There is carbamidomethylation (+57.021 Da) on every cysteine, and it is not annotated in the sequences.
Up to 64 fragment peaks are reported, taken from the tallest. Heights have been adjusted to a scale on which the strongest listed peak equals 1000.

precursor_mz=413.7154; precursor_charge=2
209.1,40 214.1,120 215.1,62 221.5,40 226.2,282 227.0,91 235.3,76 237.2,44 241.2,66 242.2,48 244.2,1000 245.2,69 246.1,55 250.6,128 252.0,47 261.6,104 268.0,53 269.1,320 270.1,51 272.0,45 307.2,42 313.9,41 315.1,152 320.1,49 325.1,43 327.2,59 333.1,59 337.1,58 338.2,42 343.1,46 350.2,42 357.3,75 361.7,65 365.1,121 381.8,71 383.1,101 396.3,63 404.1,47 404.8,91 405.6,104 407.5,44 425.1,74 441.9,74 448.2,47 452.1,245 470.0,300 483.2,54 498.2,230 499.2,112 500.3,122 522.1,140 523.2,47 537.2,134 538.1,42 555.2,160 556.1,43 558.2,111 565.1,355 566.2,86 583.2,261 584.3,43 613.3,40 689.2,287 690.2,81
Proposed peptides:
* HMNSLPK: firm
PTMs: none
Theoretical neutral mass: 825.4167 Da
Mass error: -0.6 ppm
Bonds covered: 5 of 6
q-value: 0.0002
Protein's organism: Bacillus subtilis
Neutral mass: 825.416 Da
Order not shown by the fragments: P6-K7
Labelled peaks:
244.2: y2
357.3: y3
558.2: y5
689.2: y6
269.1: b2
383.1: b3
470.0: b4
583.2: b5
365.1: b3-H2O
452.1: b4-H2O
565.1: b5-H2O
404.8: p-H2O 2+
584.3: b5 isotope
690.2: y6 isotope

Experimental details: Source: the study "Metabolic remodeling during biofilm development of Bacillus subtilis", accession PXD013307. The analysed material came from Bacillus subtilis subsp. subtilis NCIB 3610 = ATCC 6051 = DSM 10. The sample: strain: NCIB 3610; material: pellicle biofilm cells; time: 28 h. Protein cleavage by trypsin. Precursors were fragmented using HCD. MS2 resolution: low (0.5 m/z tolerance).